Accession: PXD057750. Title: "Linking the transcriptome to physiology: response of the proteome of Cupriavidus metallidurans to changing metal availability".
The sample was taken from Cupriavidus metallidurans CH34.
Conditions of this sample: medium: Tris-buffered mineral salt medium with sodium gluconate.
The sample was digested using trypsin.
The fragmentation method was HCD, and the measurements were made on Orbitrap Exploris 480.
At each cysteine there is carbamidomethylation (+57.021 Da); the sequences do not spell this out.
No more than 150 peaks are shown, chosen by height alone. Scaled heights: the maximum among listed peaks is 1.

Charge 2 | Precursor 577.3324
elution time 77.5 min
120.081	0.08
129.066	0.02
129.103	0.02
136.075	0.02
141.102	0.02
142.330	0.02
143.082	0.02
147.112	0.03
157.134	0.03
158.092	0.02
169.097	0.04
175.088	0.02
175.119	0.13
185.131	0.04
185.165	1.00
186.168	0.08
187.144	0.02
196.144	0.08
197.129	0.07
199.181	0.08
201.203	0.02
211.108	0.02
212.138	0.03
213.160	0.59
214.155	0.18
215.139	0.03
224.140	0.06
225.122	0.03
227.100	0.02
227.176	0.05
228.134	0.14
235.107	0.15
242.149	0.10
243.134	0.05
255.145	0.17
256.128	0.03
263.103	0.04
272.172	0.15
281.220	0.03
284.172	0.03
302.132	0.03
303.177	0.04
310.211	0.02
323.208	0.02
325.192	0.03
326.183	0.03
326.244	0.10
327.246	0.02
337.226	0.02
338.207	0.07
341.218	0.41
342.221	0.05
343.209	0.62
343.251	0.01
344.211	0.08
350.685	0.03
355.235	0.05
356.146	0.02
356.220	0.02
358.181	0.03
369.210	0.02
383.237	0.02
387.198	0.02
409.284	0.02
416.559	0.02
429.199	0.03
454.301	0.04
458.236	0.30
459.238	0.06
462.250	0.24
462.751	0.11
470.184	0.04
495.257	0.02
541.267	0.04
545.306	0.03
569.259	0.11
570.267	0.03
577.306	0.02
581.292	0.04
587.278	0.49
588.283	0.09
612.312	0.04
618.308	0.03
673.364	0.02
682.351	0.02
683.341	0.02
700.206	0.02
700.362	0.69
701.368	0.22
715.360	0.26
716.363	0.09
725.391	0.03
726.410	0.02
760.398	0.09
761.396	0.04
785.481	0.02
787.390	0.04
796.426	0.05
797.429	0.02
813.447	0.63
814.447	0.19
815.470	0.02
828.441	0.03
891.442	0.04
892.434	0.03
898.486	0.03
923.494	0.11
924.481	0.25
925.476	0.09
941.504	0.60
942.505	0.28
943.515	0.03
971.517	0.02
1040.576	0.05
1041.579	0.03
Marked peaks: 175.119 = y1 | 272.172 = y2 | 343.209 = y3 | 458.236 = y4 | 587.278 = y5 | 700.362 = y6 | 350.685 = y6++ | 813.447 = y7 | 941.504 = y8 | 1040.576 = y9 | 213.160 = b2 | 341.218 = b3 | 454.301 = b4 | 158.092 = y1-NH3 | 255.145 = y2-NH3 | 326.183 = y3-NH3 | 682.351 = y6-H2O | 683.341 = y6-NH3 | 796.426 = y7-NH3 | 923.494 = y8-H2O | 924.481 = y8-NH3 | 462.250 = y8-H2O++ | 323.208 = b3-H2O | 185.165 = a2 | 141.102 = internal AP-CO | 169.097 = internal AP | 199.181 = internal LL-CO | 214.155 = internal QL-CO | 215.139 = internal LE-CO | 225.122 = internal LE-H2O | 227.176 = internal LL | 228.134 = internal VQ | 242.149 = internal QL | 243.134 = internal LE | 338.207 = internal LLE-H2O | 355.235 = internal QLL | 356.220 = internal LLE | 429.199 = internal LEDA | 186.168 = a2 M+1 | 342.221 = b3 M+1 | 344.211 = y3 M+1 | 459.238 = y4 M+1 | 462.751 = y8-H2O++ M+1 | 588.283 = y5 M+1 | 701.368 = y6 M+1 | 797.429 = y7-NH3 M+1 | 814.447 = y7 M+1 | 925.476 = y8-NH3 M+1 | 942.505 = y8 M+1 | 943.515 = y8 M+2 | 1041.579 = y9 M+1
ID: LVQLLEDAPR - 0.99
Mods: none; Elemental formula: C51H88N14O16; Cleavages seen: 9 of 9; Protein: Tryptophan synthase alpha chain (trpA, Q1LKI4); Order taken from the database: none
Probable co-eluting peptide: LVLIPEENVK, 2+, precursor 577.35. Ions: 147.112 = y1 | 326.244 = b3 | 618.308 = y5 | 715.360 = y6 | 828.441 = y7